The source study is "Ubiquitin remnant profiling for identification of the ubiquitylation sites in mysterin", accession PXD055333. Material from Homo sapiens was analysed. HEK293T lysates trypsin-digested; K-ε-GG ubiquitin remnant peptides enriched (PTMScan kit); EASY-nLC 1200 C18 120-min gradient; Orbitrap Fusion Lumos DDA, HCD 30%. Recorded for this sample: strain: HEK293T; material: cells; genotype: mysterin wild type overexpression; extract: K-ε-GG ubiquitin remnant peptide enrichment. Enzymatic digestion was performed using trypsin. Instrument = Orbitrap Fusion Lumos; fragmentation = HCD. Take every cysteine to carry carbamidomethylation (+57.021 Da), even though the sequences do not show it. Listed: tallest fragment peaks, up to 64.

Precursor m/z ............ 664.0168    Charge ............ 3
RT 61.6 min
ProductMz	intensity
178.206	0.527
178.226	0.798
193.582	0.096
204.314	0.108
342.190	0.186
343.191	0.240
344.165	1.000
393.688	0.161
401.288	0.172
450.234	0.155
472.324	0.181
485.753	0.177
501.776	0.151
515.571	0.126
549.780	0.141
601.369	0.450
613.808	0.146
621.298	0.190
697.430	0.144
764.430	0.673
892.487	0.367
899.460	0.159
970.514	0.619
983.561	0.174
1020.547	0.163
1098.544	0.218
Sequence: K[GG]EREELAQQYEAILR [99%]
Modified residues: a diglycine remnant of ubiquitin on K1 | Molecular formula: C85H140N26O29 | Cleavages seen: 8 of 14 | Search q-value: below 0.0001 | Organism: Homo sapiens | Neutral mass: 1989.029 Da | Stretches of unproven order: K1-E5, I13-R15
Peak identities:
m/z 393.69: b5++
m/z 401.29: y3
m/z 450.23: b6++
m/z 472.32: y4
m/z 485.75: b7++
m/z 501.78: y8-H2O++
m/z 549.78: b8++
m/z 601.37: y5
m/z 613.81: b9++
m/z 764.43: y6
m/z 892.49: y7
m/z 899.46: b6
m/z 1020.55: y8
m/z 1098.54: b8